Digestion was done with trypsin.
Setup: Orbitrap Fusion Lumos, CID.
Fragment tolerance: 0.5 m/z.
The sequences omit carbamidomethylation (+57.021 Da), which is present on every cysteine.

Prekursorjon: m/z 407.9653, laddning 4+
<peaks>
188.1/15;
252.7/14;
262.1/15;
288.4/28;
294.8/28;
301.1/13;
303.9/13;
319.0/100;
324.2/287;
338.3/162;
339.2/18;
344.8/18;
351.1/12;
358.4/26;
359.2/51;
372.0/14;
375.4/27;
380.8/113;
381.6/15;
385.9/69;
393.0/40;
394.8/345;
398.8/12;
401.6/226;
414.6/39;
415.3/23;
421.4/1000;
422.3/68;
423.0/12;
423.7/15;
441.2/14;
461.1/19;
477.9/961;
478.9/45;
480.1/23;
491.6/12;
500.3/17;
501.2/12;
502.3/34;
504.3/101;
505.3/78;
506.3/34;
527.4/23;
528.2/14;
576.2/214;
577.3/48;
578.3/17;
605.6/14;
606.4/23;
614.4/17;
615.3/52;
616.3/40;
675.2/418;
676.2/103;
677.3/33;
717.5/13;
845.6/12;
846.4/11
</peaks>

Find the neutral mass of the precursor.
1627.832 Da, i.e. (m/z − 1.00728) × 4.

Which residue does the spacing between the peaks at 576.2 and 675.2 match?
Taking the difference yields 99.0, in agreement with valine (V), residue mass 99.1.

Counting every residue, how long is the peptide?
The peptide has 13 residues.

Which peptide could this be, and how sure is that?
YHCDVLGFHVLLR (confidence 0.99)

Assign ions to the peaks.
y8+++ or y5++ = 319.0 | b5++ = 338.3 | y6++ = 393.0 | b6++ = 394.8 | y7++ = 421.4 | y8++ = 477.9 | y9++ = 527.4 | b4 = 576.2 | b4 iso1 = 577.3 | b5 = 675.2 | b5 iso1 = 676.2

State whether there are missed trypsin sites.
There are none.

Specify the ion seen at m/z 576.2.
The ion observed at m/z 576.2 is b4. It represents the first 4 residues (YHCD), charge 1+.

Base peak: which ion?
The signal at m/z 421.4 is annotated y7++: the last 7 residues (GFHVLLR), charge 2+.

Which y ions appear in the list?
y6, y7, y8 and y9.